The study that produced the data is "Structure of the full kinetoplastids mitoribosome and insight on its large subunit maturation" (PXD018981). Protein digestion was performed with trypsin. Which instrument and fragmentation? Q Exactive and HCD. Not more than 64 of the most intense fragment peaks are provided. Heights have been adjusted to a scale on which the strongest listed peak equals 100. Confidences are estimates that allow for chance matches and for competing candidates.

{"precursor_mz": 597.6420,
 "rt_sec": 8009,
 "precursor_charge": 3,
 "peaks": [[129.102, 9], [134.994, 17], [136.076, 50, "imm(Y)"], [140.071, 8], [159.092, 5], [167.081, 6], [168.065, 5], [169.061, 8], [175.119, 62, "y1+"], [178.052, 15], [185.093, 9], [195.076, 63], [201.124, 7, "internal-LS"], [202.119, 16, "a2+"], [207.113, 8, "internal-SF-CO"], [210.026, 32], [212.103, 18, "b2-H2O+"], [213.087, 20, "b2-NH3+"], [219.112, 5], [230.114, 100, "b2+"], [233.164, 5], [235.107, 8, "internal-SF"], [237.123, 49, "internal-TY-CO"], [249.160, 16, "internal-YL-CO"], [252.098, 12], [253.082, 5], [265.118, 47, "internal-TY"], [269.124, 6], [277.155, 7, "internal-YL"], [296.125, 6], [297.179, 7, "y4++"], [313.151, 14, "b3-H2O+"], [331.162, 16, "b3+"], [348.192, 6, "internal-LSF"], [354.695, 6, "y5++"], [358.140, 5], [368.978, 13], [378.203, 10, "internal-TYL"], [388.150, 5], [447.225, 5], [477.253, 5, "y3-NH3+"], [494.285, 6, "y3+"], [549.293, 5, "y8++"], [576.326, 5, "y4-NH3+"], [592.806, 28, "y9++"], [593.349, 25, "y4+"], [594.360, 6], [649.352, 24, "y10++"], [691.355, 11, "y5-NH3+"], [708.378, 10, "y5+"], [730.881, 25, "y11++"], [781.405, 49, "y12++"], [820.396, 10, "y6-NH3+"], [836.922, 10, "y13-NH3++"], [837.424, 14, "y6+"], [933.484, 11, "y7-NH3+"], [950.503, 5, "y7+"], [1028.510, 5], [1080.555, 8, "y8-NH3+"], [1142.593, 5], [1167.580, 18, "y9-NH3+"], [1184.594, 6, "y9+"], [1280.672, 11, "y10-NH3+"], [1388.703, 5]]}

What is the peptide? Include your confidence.
* TQTYLSFLEDVYRR | very strong, 99%

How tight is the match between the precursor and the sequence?
The mass error is +2.4 ppm, as the calculated m/z is 597.6406.